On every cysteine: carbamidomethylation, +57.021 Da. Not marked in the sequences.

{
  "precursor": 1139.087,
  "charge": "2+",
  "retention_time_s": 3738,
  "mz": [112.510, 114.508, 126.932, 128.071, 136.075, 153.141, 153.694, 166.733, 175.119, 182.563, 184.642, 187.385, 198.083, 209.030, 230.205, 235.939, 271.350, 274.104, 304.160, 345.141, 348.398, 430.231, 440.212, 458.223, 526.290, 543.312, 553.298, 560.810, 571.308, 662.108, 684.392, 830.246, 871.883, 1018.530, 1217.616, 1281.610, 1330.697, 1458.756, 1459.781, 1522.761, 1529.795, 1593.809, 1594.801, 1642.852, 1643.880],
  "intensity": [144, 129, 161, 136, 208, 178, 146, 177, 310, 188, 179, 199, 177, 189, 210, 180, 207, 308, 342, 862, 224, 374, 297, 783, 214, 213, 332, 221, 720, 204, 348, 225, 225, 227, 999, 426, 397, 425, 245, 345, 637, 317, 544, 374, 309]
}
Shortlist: {"ASDAILLAQIAQLEIFM[Oxidation]EER": "highly likely, 90%"}
Formula: C100H165N25O33S | Intensity explained: 63% | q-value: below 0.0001 | Precursor neutral mass: 2276.159 Da
Labelled peaks: {"175.12": "y1", "304.16": "y2", "1281.61": "y10", "1522.76": "y12", "1593.81": "y13", "274.10": "b3", "345.14": "b4", "458.22": "b5", "571.31": "b6", "684.39": "b7", "1217.62": "y10-CH4SO", "1330.70": "y11-CH4SO", "1458.76": "y12-CH4SO", "1529.80": "y13-CH4SO", "440.21": "b5-H2O", "553.30": "b6-H2O", "430.23": "a5", "543.31": "a6", "1594.80": "y13 13C"}

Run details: Biological source: Prevotella intermedia ATCC 25611 = DSM 20706. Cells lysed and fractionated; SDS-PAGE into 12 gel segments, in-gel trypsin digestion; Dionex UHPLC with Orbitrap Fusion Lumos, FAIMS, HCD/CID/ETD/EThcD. The sample: strain: ATCC 25611. Digest: trypsin. Which instrument? Orbitrap Fusion Lumos.